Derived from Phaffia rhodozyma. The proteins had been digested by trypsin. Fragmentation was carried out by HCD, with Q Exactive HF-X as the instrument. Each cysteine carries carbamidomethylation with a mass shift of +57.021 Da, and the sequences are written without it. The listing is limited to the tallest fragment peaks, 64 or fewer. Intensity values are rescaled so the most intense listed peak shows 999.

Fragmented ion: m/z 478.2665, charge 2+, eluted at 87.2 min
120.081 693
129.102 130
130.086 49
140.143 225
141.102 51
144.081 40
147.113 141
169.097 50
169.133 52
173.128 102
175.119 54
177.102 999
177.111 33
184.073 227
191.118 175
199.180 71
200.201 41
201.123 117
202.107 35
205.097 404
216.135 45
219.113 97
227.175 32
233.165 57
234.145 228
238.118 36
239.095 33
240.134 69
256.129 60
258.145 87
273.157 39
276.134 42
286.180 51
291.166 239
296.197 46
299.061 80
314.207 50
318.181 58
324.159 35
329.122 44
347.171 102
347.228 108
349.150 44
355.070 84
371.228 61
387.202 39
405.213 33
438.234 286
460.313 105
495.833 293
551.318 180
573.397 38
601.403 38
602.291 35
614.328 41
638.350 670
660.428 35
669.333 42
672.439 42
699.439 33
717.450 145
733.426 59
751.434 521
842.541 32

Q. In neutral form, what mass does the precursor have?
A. It is 954.518 Da, since (m/z − 1.00728) × 2 gives that value.

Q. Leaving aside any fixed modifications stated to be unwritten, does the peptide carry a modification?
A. Negative.

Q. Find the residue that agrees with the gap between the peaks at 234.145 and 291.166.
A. It works out to 57.021, which fits glycine (G) (residue mass 57.021).

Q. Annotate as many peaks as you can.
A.
- y1, 147.113
- y2, 234.145
- y3, 291.166
- y4, 438.234
- y5, 551.318
- y6, 638.350
- y7, 751.434
- b2, 205.097
- b3, 318.181
- b4, 405.213
- y1-H2O, 129.102
- y1-NH3, 130.086
- y2-H2O, 216.135
- y3-H2O, 273.157
- y7-H2O, 733.426
- b4-H2O, 387.202
- a2, 177.102
- int(LS-CO), 173.128
- int(LS), 201.123
- int(LSL-H2O), 296.197
- int(LSL), 314.207
- immonium F, 120.081

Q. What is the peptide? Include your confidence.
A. GFLSLFGSK
Chance of being right: 0.99

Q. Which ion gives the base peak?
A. m/z 177.102 corresponds to a2, i.e. the first 2 residues (GF), charge 1+, minus CO.

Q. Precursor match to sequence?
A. The error is +1.0 ppm, given a calculated m/z of 478.2660.